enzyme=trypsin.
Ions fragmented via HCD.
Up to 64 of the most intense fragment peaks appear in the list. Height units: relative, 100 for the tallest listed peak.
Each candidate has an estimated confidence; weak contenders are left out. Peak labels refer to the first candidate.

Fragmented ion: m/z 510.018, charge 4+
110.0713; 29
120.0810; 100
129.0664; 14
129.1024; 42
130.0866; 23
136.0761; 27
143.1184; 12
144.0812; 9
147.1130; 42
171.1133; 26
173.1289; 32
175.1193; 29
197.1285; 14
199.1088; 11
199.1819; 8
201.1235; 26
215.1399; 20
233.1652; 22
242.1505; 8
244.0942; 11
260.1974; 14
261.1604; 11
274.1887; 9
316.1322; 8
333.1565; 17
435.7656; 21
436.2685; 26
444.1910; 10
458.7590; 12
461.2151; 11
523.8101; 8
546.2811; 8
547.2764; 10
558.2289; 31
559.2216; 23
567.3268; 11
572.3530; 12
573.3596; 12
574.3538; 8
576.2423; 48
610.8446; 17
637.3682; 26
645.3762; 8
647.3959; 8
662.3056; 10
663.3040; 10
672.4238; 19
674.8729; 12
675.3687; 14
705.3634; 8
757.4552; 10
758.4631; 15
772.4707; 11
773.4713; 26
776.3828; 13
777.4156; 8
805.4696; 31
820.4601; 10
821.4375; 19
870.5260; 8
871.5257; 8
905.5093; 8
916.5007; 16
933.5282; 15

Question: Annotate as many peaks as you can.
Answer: 120.0810 [immonium F] | 576.2423 [b5] | 129.1024 [y1-H2O] | 147.1130 [y1] | 173.1289 [internal SL-CO] | 805.4696 [y7] | 558.2289 [b5-H2O] | 110.0713 [immonium H] | 171.1133 [internal LG] | 201.1235 [internal SL] | 130.0866 [y1-NH3] | 559.2216 [b5-NH3] | 610.8446 [y11(2+)] | 333.1565 [b3] | 916.5007 [y8-NH3] | 933.5282 [y8] | 675.3687 [y13(2+) 13C] | 129.0664 [internal GA] | 260.1974 [y2] | 143.1184 [internal LG-CO] | 674.8729 [y13(2+)] | 458.7590 [y8-NH3(2+)] | 461.2151 [b4] | 567.3268 [y10(2+)] | 244.0942 [internal QD] | 444.1910 [b4-NH3] | 523.8101 [y9(2+)] | 242.1505 [internal LQ] | 316.1322 [b3-NH3] | 647.3959 [y5]

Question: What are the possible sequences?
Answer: QGFQDLGASSLQSAHHLLK
How sure: confident, 99%
Other contenders: none close

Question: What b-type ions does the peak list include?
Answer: b3, b4 and b5.

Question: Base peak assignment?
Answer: That peak, m/z 120.0810, is immonium F: the immonium ion of phenylalanine.

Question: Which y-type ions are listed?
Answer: y1, y2, y5, y7, y8, y9, y10, y11 and y13.